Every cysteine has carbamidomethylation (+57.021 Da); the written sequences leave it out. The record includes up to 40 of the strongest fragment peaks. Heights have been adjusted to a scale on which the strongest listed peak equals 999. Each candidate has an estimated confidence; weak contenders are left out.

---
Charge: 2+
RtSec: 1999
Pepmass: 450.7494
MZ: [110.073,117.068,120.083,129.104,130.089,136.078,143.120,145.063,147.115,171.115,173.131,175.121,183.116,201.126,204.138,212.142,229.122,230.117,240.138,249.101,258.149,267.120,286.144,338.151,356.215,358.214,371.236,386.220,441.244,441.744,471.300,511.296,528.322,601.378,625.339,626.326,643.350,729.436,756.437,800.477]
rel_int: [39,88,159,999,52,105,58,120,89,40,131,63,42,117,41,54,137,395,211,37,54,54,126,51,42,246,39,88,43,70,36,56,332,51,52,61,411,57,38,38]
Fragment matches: {"230.117": "y2", "358.214": "y3", "471.300": "y4", "528.322": "y5", "643.350": "y6", "756.437": "y7", "145.063": "b2", "258.149": "b3", "511.296": "y5-NH3", "625.339": "y6-H2O", "626.326": "y6-NH3", "240.138": "b3-H2O", "117.068": "a2", "441.744": "precursor-H2O++", "143.120": "internal GI-CO", "171.115": "internal GI", "173.131": "internal SL-CO", "183.116": "internal SL-H2O", "201.126": "internal SL", "229.122": "internal LD", "286.144": "internal LDG"}
Proposed peptide: GSLDGIKPN
Conf.: firm
Calculated monoisotopic mass: 899.4712 Da
Matched intensity: 57%
Bond coverage: 6 of 8
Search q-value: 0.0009
Cleavage: one end was not made by the enzyme
Order not shown by the fragments: G1-S2, P8-N9

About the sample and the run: Experimental condition: material: bacterial cells; medium: meat simulation medium; time: exponential growth phase. Digestion was done with trypsin. Mass spectrometer Q Exactive HF-X, fragmentation HCD.